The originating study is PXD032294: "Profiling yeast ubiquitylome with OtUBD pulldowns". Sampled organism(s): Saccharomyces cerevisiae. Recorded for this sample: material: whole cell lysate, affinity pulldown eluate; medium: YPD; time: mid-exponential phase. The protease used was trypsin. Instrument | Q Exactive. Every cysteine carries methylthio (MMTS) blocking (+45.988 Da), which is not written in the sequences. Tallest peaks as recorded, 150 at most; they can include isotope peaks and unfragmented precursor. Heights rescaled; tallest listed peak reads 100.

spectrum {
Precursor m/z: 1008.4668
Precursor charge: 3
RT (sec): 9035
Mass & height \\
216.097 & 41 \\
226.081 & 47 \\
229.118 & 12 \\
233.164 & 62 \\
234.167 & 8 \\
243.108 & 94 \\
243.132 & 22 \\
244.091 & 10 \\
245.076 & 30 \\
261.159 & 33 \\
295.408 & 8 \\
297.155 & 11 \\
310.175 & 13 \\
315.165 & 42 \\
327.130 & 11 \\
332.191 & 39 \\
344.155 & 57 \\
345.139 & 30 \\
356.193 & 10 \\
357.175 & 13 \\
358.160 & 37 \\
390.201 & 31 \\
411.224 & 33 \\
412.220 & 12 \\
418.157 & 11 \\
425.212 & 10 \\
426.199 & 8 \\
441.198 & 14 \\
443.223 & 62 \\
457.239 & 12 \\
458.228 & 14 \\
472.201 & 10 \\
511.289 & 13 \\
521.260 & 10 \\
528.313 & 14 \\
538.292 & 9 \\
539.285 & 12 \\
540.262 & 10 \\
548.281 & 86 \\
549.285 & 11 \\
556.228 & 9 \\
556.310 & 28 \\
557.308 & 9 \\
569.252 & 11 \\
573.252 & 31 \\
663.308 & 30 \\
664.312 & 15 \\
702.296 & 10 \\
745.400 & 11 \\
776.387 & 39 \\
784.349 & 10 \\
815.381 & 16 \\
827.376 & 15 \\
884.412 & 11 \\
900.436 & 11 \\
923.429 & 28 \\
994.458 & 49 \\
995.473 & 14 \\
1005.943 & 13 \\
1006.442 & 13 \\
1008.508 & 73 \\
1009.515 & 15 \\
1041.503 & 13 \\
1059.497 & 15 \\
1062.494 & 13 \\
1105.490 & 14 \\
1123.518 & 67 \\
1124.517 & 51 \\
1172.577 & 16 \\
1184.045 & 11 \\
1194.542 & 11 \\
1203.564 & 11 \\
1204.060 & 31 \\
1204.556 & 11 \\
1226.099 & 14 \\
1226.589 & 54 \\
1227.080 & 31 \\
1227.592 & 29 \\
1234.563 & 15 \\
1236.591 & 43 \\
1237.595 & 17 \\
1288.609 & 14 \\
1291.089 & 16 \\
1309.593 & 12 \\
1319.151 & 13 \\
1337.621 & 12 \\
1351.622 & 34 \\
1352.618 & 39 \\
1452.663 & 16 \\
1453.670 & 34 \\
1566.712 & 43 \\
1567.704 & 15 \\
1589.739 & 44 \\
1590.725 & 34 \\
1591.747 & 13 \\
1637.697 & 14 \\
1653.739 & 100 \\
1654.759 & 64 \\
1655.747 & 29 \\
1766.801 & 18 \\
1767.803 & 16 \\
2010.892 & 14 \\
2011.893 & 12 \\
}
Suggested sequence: VTNQLTNEIDEISNTDIEAM[Oxidation]LDHTYK
Confidence: 90%
Intensity explained: 64%
Backbone bonds with an ion: 20 of 25
Labelled peaks: 310.175 y2; 411.224 y3; 548.281 y4; 663.308 y5; 776.387 y6; 923.429 y7; 994.458 y8; 1123.518 y9; 1236.591 y10; 1351.622 y11; 1452.663 y12; 1566.712 y13; 1653.739 y14; 827.376 y14(2+); 1766.801 y15; 2010.892 y17; 1005.943 y17(2+); 1062.494 y18(2+); 1184.045 y20(2+); 1234.563 y21(2+); 1291.089 y22(2+); 315.165 b3; 443.223 b4; 556.310 b5; 900.436 b8; 1105.490 y9-H2O; 1589.739 y14-CH4SO; 1453.670 y25-H2O(2+); 297.155 b3-H2O; 425.212 b4-H2O; 426.199 b4-NH3; 538.292 b5-H2O; 539.285 b5-NH3; 528.313 a5; 216.097 internal TN; 226.081 internal NE-H2O; 229.118 internal ID; 243.108 internal NQ; 243.132 internal EI; 244.091 internal NE; 245.076 internal DE; 327.130 internal TNE-H2O; 344.155 internal TNQ; 345.139 internal TNE; 356.193 internal NQL; 357.175 internal NEI; 358.160 internal EID; 418.157 internal SNTD; 457.239 internal TNQL; 472.201 internal NEID; 549.285 y4 isotope; 557.308 b5 isotope; 664.312 y5 isotope; 1006.442 y17(2+) isotope; 1124.517 y9 isotope; 1237.595 y10 isotope; 1352.618 y11 isotope; 1567.704 y13 isotope; 1767.803 y15 isotope; 2011.893 y17 isotope